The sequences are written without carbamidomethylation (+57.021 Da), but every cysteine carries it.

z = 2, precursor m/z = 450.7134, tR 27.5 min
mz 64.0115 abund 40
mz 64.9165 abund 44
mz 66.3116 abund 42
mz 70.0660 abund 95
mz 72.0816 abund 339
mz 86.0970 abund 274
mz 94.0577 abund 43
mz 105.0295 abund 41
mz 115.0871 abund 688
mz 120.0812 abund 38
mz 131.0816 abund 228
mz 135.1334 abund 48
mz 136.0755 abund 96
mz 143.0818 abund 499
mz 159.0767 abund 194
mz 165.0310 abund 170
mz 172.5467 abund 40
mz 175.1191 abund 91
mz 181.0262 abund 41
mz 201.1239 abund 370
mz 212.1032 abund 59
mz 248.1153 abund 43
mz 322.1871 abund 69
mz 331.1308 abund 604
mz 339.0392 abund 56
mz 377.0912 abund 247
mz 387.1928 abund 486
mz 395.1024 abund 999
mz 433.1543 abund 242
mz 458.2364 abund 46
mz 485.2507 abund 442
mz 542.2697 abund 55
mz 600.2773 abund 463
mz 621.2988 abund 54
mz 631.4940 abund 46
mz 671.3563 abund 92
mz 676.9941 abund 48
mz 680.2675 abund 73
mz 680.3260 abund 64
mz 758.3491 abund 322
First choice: AASADYFR (confidence 99%)
Modifications: none | Elemental formula: C40H57N11O13 | Calculated mass: 899.4137 Da | Precursor error: -1.6 ppm | Backbone bonds with an ion: 5 of 7 | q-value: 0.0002 | Measured neutral mass: 899.412 Da | Residues the ladder does not order: S3-A4
Explained peaks:
mz 64.0115 abund 40 <unknown>
mz 64.9165 abund 44 <unknown>
mz 66.3116 abund 42 <unknown>
mz 70.0660 abund 95 <unknown>
mz 72.0816 abund 339 <unknown>
mz 86.0970 abund 274 <unknown>
mz 94.0577 abund 43 <unknown>
mz 105.0295 abund 41 <unknown>
mz 115.0871 abund 688 <a2>
mz 120.0812 abund 38 <immonium F>
mz 131.0816 abund 228 <unknown>
mz 135.1334 abund 48 <unknown>
mz 136.0755 abund 96 <immonium Y>
mz 143.0818 abund 499 <b2>
mz 159.0767 abund 194 <unknown>
mz 165.0310 abund 170 <unknown>
mz 172.5467 abund 40 <unknown>
mz 175.1191 abund 91 <y1>
mz 181.0262 abund 41 <unknown>
mz 201.1239 abund 370 <unknown>
mz 212.1032 abund 59 <b3-H2O>
mz 248.1153 abund 43 <unknown>
mz 322.1871 abund 69 <y2>
mz 331.1308 abund 604 <unknown>
mz 339.0392 abund 56 <unknown>
mz 377.0912 abund 247 <unknown>
mz 387.1928 abund 486 <unknown>
mz 395.1024 abund 999 <unknown>
mz 433.1543 abund 242 <unknown>
mz 458.2364 abund 46 <unknown>
mz 485.2507 abund 442 <y3>
mz 542.2697 abund 55 <unknown>
mz 600.2773 abund 463 <y4>
mz 621.2988 abund 54 <unknown>
mz 631.4940 abund 46 <unknown>
mz 671.3563 abund 92 <unknown>
mz 676.9941 abund 48 <unknown>
mz 680.2675 abund 73 <unknown>
mz 680.3260 abund 64 <unknown>
mz 758.3491 abund 322 <y6>

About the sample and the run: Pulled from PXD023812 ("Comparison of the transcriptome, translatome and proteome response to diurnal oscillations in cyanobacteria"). organism=Synechocystis sp. PCC 6803 substr. GT-I. Sample details: strain: PCC 6803 substrain GT-I; material: cells; medium: BG-11; setting: turbidostat photobioreactor, artificial day-night light regime, 7% CO2. Enzyme used for proteolysis: trypsin. Run on Q Exactive HF, fragmented with HCD.